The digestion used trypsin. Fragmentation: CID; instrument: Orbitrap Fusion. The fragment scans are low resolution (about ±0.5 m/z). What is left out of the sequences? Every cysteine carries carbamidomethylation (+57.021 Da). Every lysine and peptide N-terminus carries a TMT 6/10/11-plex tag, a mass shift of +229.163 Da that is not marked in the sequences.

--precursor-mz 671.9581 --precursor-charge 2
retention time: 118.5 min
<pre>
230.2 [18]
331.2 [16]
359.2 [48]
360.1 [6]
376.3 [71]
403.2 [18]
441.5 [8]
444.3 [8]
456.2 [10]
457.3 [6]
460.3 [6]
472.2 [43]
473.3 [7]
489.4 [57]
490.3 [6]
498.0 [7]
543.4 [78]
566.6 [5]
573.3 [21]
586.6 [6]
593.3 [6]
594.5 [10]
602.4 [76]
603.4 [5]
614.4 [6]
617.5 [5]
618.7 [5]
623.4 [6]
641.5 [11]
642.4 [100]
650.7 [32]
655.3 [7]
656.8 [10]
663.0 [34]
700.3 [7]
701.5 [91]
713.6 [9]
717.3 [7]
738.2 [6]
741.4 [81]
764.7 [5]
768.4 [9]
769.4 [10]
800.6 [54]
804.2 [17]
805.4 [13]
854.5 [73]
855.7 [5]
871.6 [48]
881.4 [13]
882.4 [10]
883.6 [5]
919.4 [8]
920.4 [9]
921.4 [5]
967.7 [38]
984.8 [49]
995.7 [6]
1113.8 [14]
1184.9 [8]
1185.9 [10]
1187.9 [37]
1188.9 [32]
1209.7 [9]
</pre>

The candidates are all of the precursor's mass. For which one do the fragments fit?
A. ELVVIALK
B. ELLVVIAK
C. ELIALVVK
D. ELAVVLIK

Choice D (ELAVVLIK). Matches among the b and y ions: 8 for A, 6 for B, 8 for C and 14 for D.

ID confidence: 99%
Fragment assignments:
mz,ion
331.2,a(1)+
359.2,b(1)+
360.1,b(1)+ M+1
376.3,y(1)+
444.3,a(2)+
472.2,b(2)+
473.3,b(2)+ M+1
489.4,y(2)+
490.3,y(2)+ M+1
543.4,b(3)+
602.4,y(3)+
603.4,y(3)+ M+1
614.4,a(4)+
642.4,b(4)+
663.0,prec-H2O++
701.5,y(4)+
741.4,b(5)+
800.6,y(5)+
854.5,b(6)+
855.7,b(6)+ M+1
871.6,y(6)+
967.7,b(7)+
984.8,y(7)+